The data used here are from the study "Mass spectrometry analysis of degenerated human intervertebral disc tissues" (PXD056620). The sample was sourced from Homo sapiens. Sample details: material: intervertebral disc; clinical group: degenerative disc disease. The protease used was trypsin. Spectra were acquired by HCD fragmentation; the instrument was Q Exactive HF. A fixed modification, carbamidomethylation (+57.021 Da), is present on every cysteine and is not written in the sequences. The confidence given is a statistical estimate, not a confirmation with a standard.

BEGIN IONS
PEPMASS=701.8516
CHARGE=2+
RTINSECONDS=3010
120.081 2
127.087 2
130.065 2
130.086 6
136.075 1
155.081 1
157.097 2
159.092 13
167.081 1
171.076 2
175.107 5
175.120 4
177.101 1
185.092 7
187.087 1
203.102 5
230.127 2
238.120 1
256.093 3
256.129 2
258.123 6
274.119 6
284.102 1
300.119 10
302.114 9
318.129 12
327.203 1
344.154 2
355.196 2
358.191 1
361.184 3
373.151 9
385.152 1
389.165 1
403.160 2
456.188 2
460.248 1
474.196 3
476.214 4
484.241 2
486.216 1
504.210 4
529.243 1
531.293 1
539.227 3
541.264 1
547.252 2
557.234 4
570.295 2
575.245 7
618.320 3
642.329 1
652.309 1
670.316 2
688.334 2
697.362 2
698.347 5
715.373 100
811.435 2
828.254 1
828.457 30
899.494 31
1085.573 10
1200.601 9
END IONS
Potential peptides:
- TTDWALPSAVGER (99%)
Elemental formula: C61H95N17O21; Theoretical neutral mass: 1401.6888 Da; Matched intensity: 89%; Source protein: Cartilage intermediate layer protein 2 (CILP2, Q8IUL8); Measured neutral mass: 1401.689 Da; Stretches of unproven order: G11-E12
Peak identities:
mz,ion
157.097,int VG
159.092,immonium W
175.107,a2
175.120,y1
185.092,b2-H2O
203.102,b2
230.127,int WA-CO
238.120,int PSA-H2O
256.129,int PSA
258.123,int WA
274.119,int DW-CO
300.119,b3-H2O
302.114,int DW
318.129,b3
344.154,y3-NH3
355.196,int PSAV
358.191,y7++
361.184,y3
373.151,int DWA
385.152,int TDW-H2O
403.160,int TDW
460.248,y4
474.196,int TDWA
476.214,a4
504.210,b4
531.293,y5
541.264,int PSAVGE
547.252,a5
557.234,b5-H2O
575.245,b5
618.320,y6
642.329,y12-H2O++
670.316,b6-H2O
688.334,b6
697.362,y7-H2O
698.347,y7-NH3
715.373,y7
811.435,y8-NH3
828.457,y8
899.494,y9
1085.573,y10
1200.601,y11